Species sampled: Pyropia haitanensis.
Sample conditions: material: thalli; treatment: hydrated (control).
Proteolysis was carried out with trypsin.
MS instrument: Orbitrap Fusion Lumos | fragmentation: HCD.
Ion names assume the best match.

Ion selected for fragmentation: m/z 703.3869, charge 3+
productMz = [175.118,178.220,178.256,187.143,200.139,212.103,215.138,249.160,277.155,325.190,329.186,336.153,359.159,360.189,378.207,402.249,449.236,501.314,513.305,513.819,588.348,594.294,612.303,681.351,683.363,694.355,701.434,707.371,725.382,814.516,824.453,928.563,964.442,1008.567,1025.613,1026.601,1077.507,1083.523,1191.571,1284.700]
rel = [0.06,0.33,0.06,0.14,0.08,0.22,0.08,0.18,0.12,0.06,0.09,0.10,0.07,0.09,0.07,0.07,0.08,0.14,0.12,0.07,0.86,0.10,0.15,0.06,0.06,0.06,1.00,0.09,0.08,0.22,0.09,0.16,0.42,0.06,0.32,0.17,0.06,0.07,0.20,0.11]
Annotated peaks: 175.12 y1 | 402.25 y3 | 501.31 y4 | 588.35 y5 | 701.43 y6 | 814.52 y7 | 928.56 y8 | 1025.61 y9 | 513.31 y9^2 | 1284.70 y12 | 277.16 b2 | 378.21 b3 | 612.30 b5 | 725.38 b6 | 824.45 b7 | 1083.52 b10 | 1008.57 y9-17 | 360.19 b3-18 | 594.29 b5-18 | 707.37 b6-18 | 249.16 a2 | 187.14 int(LT-28) | 212.10 int(PN) | 215.14 int(LT) | 325.19 int(PNI) | 359.16 int(VSGD)
Proposed sequence: YLTYAIVSGDPNILSVNIR 0.99
Modifications: none
Precursor error: +3.6 ppm
Backbone bonds with an ion: 13 of 18
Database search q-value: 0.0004